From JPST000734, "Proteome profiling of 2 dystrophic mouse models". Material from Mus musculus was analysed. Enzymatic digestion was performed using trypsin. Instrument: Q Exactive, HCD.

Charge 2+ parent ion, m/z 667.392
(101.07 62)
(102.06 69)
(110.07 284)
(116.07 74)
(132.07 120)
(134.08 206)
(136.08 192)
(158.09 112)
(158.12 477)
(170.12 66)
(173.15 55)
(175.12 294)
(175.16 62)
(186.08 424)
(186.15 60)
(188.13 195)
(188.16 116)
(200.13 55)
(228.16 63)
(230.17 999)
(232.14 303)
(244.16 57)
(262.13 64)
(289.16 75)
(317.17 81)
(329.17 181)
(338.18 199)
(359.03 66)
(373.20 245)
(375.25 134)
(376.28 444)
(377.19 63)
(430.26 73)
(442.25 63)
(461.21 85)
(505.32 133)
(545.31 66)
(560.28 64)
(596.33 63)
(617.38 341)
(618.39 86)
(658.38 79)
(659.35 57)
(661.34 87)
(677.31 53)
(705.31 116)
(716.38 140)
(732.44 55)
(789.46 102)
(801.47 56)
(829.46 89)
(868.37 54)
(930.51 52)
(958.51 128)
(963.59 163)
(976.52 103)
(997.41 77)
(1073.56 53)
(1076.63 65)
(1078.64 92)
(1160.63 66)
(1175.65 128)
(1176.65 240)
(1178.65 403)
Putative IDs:
1. [TMT6plex]-SK[Succinyl]GNLEK[TMT6plex]: weak, 40%
Neutral mass: 1332.769 Da
Fragment assignments: 376.28: y1; 505.32: y2; 618.39: y3; 732.44: y4; 789.46: y5; 545.31: b2; 716.38: b4; 829.46: b5; 958.51: b6; 801.47: a5; 930.51: a6; 658.38: parent-H2O++; 102.06: immonium E; 230.17: tag ion